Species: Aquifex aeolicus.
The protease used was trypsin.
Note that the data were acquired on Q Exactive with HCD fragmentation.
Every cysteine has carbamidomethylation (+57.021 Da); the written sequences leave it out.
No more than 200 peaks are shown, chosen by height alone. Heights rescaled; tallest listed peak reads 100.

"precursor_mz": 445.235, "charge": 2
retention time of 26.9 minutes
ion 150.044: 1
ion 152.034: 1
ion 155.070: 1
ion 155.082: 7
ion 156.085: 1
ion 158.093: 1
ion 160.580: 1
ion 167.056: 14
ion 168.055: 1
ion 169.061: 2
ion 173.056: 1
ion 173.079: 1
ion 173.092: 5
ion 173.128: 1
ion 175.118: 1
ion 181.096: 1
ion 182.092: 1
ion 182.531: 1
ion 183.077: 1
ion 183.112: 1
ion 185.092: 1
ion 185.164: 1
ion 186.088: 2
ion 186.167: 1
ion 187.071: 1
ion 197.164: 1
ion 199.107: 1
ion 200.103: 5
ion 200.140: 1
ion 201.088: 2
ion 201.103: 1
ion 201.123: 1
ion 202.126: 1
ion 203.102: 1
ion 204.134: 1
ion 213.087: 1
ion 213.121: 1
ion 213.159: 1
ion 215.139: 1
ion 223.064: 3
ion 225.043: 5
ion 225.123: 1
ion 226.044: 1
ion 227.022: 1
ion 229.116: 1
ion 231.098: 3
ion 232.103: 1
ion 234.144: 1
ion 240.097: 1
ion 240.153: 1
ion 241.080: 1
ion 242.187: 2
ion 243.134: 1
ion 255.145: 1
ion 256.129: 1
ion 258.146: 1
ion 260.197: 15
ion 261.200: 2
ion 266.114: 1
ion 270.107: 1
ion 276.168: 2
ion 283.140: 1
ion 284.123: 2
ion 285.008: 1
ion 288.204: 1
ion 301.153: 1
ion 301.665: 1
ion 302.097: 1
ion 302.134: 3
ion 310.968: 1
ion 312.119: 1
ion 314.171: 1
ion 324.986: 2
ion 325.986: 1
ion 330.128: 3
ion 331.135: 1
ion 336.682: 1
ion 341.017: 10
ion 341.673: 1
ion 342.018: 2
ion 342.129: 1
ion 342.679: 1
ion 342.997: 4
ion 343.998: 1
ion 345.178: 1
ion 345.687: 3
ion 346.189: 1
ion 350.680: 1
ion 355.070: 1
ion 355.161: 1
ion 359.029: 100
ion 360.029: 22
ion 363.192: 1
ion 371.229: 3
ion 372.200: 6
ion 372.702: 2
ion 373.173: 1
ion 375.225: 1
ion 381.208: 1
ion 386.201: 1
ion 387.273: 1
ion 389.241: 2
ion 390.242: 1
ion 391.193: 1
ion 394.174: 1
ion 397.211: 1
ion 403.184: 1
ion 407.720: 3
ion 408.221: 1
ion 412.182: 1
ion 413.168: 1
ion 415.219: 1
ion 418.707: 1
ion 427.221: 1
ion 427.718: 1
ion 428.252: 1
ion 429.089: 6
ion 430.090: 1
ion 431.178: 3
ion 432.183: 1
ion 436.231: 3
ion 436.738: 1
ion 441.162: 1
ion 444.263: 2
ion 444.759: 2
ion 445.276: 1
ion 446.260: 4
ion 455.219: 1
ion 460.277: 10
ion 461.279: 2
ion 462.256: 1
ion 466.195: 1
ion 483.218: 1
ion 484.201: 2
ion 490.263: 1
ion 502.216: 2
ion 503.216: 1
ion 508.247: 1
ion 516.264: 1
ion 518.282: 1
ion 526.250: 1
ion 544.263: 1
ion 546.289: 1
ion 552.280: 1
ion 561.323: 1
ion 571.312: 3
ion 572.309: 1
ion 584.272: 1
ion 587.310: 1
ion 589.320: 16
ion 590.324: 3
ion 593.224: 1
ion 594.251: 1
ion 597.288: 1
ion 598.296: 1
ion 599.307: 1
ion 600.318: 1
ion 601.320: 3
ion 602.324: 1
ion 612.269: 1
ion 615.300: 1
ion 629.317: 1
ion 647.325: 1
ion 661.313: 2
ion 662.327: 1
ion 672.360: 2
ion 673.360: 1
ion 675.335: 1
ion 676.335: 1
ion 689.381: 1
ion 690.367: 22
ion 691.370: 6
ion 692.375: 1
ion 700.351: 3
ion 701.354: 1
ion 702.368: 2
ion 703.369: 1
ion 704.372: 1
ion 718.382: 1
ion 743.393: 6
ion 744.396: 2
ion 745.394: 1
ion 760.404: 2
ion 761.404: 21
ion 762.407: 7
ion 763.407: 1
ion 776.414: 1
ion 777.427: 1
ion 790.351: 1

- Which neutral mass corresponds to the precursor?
  A neutral mass of 888.455 Da follows from (m/z − 1.00728) × 2.

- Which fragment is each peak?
  260.197 (y2 +LK), 389.241 (y3 +E), 460.277 (y4 +A), 589.320 (y5 +E), 690.367 (y6 +T), 345.687 (y6++), 761.404 (y7 +A), 381.208 (y7++), 200.103 (b3 +GAA), 301.153 (b4 +T), 242.187 (y2-H2O), 371.229 (y3-H2O), 571.312 (y5-H2O), 672.360 (y6-H2O), 336.682 (y6-H2O++), 743.393 (y7-H2O), 372.200 (y7-H2O++), 407.720 (y8-H2O++), 182.092 (b3-H2O), 283.140 (b4-H2O), 412.182 (b5-H2O), 483.218 (b6-H2O), 612.269 (b7-H2O), 436.231 (prec-H2O++), 284.123 (ATE-H2O internal), 302.134 (ATE internal), 312.119 (EAE-H2O internal), 314.171 (AEL internal), 330.128 (EAE internal), 373.173 (AATE internal), 431.178 (TEAE internal), 261.200 (y2 isotope), 331.135 (EAE internal isotope), 346.189 (y6++ isotope), 372.702 (y7-H2O++ isotope), 390.242 (y3 isotope), 408.221 (y8-H2O++ isotope), 432.183 (TEAE internal isotope), 461.279 (y4 isotope), 590.324 (y5 isotope), 673.360 (y6-H2O isotope), 691.370 (y6 isotope), 692.375 (y6 2nd isotope), 744.396 (y7-H2O isotope), 745.394 (y7-H2O 2nd isotope), 762.407 (y7 isotope), 763.407 (y7 2nd isotope)

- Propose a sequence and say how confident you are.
  GAATEAELK 99%

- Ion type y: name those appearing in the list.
  y2, y3, y4, y5, y6 and y7.

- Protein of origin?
  Chaperonin GroEL (groEL, O67943), residues 382 to 390.

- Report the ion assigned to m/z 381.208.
  m/z 381.208 is identified as y7++, representing the last 7 residues (ATEAELK), charge 2+.

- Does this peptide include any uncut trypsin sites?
  None present.